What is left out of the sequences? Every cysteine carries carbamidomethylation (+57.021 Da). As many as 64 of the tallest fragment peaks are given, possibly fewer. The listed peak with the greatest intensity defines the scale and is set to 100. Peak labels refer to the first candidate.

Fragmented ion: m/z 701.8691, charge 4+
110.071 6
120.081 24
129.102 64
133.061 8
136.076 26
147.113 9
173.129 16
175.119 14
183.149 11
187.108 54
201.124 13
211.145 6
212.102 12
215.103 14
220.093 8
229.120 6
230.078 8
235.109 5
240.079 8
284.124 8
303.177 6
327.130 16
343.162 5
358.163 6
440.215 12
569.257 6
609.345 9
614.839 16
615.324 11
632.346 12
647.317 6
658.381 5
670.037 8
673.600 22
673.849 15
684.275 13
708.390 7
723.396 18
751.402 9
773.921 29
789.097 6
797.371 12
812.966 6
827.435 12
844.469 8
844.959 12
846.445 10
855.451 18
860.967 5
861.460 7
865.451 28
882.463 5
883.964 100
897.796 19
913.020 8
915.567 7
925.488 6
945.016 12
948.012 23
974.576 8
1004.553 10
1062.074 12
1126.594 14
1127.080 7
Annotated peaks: y1 +R at 175.12, y10++ at 609.35, y12++ +S[Formyl]L at 723.40, y13++ +T at 773.92, y14++ +Y at 855.45, y15++ +G at 883.96, y16++ +K at 948.01, y16+++ at 632.35, y17++ +L at 1004.55, y17+++ at 670.04, y18++ +D at 1062.07, y18+++ at 708.39, y19++ +E at 1126.59, y19+++ at 751.40, y20+++ +L at 789.10, y21+++ +D at 827.44, y22+++ +N at 865.45, y23+++ +P at 897.80, y23++++ at 673.60, b2 +LP at 211.15, b4 +ND at 440.22, b7 +LED at 797.37, y14-H2O++ at 846.45, a2 at 183.15, int. LS-CO at 173.13, int. LS at 201.12, int. PN at 212.10, int. DL at 229.12, int. ND at 230.08, int. PND at 327.13, int. NDL at 343.16, int. DLE at 358.16, int. PNDLE at 569.26, imm. F at 120.08, imm. Y at 136.08, y23++++ isotope at 673.85
Interpretation: LPNDLEDLKGYTS[Formyl]LSLFLQRPNSR - medium, 75%; LPNDLEDLKGYTSLS[Formyl]LFLQRPNSR - very low, 5%; LPNDLEDLKGYTSLSLFLQRPNS[Formyl]R - very low, 5%
The site of the modification is ambiguous.
Measured neutral mass: 2803.447 Da

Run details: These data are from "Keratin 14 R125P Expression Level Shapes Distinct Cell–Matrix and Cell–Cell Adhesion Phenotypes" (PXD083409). Origin (species): Homo sapiens. Sample conditions: material: integrin adhesion complexes from keratinocytes; time: 72 h culture; extract: DTBP-crosslinked integrin adhesion complex isolation, in-gel trypsin digestion. Enzyme used for proteolysis: trypsin. Instrument of acquisition: Q Exactive HF.